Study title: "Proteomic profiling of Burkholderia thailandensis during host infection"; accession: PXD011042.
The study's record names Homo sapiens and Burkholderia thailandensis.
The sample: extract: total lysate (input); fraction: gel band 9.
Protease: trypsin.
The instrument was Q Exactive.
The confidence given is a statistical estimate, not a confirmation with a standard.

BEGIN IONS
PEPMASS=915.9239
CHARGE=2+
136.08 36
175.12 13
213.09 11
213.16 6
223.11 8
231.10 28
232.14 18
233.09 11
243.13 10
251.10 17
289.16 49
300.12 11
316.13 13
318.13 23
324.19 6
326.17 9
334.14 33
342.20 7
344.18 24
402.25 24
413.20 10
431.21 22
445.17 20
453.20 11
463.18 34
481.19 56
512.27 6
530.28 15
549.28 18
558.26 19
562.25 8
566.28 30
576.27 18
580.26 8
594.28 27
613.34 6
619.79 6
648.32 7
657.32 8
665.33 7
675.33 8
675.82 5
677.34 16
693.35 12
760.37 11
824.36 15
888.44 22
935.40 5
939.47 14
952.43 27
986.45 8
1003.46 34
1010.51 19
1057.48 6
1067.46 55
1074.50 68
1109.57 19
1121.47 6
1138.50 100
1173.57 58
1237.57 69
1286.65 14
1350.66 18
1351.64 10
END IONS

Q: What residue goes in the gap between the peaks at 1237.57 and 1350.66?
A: A gap of 113.09 fits leucine or isoleucine (L/I), residue mass 113.08.

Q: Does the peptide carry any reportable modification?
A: Yes, list oxidation on M10 and oxidation on M12.

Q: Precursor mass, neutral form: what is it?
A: Take the m/z, subtract 1.00728, multiply what remains by 2, and you get 1829.833 Da.

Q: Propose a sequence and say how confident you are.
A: YSTEIVADQM[+15.9949]QM[+15.9949]LGGR 99%

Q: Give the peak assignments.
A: 1138.50 [y10] | 1237.57 [y11] | 1074.50 [y10-CH4SO] | 1173.57 [y11-CH4SO] | 481.19 [b4] | 1067.46 [y9] | 289.16 [y3] | 136.08 [Y immonium] | 463.18 [b4-H2O] | 1003.46 [y9-CH4SO] | 334.14 [b3-H2O] | 566.28 [a5] | 231.10 [internal TE] | 952.43 [y8] | 594.28 [b5] | 344.18 [internal TEI] | 402.25 [y4] | 318.13 [internal STE] | 888.44 [y8-CH4SO] | 431.21 [internal STEI] | 232.14 [y2] | 576.27 [b5-H2O] | 1350.66 [y12] | 549.28 [y5] | 251.10 [b2] | 677.34 [y6] | 1286.65 [y12-CH4SO] | 175.12 [y1] | 693.35 [b6] | 453.20 [a4] | 300.12 [internal STE-H2O] | 233.09 [b2-H2O] | 760.37 [y7-CH4SO] | 213.09 [internal TE-H2O] | 243.13 [internal EI] | 326.17 [internal TEI-H2O] | 675.33 [b6-H2O] | 223.11 [a2] | 342.20 [internal EIV] | 1121.47 [y10-NH3] | 324.19 [internal EIV-H2O] | 213.16 [internal IV] | 613.34 [y6-CH4SO] | 935.40 [y8-NH3] | 675.82 [y12++]

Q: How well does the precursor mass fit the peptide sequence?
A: +2.4 ppm, based on a calculated m/z of 915.9217.

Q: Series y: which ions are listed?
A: y1, y2, y3, y4, y5, y6, y8, y9, y10, y11 and y12.

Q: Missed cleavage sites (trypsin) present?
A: The peptide contains none.

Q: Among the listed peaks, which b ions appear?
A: b2, b4, b5 and b6.